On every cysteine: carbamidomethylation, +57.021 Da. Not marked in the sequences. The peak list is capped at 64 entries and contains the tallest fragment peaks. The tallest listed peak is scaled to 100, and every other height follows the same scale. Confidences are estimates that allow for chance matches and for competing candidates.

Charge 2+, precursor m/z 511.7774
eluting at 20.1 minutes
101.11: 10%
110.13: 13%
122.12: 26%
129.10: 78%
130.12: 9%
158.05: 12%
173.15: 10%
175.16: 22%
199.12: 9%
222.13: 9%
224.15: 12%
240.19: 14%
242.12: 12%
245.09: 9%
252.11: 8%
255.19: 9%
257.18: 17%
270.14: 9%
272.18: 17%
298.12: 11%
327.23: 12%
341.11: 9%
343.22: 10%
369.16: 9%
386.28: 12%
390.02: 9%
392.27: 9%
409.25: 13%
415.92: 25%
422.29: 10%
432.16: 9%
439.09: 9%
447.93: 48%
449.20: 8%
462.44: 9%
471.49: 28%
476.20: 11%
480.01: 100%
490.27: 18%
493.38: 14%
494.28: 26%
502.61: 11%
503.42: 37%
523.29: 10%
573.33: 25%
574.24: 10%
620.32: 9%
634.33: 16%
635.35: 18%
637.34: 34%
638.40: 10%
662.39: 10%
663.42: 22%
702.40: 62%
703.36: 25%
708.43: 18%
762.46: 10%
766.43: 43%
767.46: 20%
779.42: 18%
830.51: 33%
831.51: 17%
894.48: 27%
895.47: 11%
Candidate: KKEM(+15.99)FAPR 99%
Elemental formula: C45H75N13O12S
Calculated mass: 1021.5379 Da
Error: +2.3 ppm
Cleavages seen: 7 of 7
From protein: SET domain-containing protein (Tb04.1D20.170, Q57Y34)
Position in protein: 31-38
Species: Trypanosoma brucei
Observed mass: 1021.540 Da
Stretches of unproven order: none
Assigned peaks: a1 101.11, y1 175.16, b2-17 240.19, y2-17 255.19, b2 257.18, y2 272.18, y3 343.22, b3-17 369.16, b3 386.28, y7^2 447.93, y4 490.27, y5-17 620.32, y5 637.34, y5 M+1 638.40, b5-18 662.39, y6 766.43, y6 M+1 767.46, b7-18 830.51, b7-18 M+1 831.51, y7 894.48, y7 M+1 895.47

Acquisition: organism=Trypanosoma brucei. Conditions of this sample: strain: procyclic form 29-13; material: mitochondrial extract; extract: streptavidin pulldown of biotinylated proteins; genotype: RESC6-TurboID, RESC14 RNAi. Digestion: trypsin. Fragmentation by HCD; spectra measured on Orbitrap Fusion Lumos. The fragment scans are low resolution (about ±0.5 m/z).